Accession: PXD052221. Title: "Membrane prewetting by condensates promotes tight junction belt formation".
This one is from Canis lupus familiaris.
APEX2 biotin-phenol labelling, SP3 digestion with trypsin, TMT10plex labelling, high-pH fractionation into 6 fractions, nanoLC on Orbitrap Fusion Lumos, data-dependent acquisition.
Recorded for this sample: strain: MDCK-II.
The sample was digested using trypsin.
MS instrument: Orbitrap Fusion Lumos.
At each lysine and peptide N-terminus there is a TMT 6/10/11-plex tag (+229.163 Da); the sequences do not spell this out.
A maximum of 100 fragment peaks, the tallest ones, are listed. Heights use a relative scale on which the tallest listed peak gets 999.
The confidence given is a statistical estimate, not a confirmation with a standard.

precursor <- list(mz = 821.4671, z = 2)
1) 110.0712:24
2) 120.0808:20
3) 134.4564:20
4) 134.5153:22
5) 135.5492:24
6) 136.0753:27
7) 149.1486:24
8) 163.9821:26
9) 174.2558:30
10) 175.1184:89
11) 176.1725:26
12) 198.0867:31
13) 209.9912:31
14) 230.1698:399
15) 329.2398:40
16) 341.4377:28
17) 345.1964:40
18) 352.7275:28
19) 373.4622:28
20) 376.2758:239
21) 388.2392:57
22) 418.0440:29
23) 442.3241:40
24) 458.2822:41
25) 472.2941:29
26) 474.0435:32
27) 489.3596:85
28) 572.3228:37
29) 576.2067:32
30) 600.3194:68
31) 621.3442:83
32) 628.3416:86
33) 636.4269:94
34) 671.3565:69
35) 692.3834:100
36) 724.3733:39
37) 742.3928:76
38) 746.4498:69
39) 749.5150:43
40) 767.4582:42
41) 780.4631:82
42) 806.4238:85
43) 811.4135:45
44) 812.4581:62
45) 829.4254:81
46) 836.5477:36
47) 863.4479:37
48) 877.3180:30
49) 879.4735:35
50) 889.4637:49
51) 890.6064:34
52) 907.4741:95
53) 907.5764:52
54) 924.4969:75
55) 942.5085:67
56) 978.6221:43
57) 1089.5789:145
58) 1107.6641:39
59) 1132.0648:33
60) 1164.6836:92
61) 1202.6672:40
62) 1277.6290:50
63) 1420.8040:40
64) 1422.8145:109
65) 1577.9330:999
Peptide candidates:
1. GTM[Oxidation]EAASLFLK (near certain)
Modified residues: oxidation on M3 | Calculated monoisotopic mass: 1640.9213 Da | Error: -1.0 ppm | Cleavages seen: 9 of 10 | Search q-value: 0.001 | Neutral mass: 1640.920 Da
Annotation: y1 +K at 376.28, y2 +L at 489.36, y3 +F at 636.43, y4 +L at 749.52, y5 +S at 836.55, y6 +A at 907.58, y7 +A at 978.62, y8 +E at 1107.66, b2 +GT at 388.24, b4-CH4SO at 600.32, b5-CH4SO at 671.36, b6-CH4SO at 742.39, b7-CH4SO at 829.43, b8-CH4SO at 942.51, b9-CH4SO at 1089.58, b10-CH4SO at 1202.67, p-H2O++ at 812.46, Imm-F at 120.08, cleaved tag at 230.17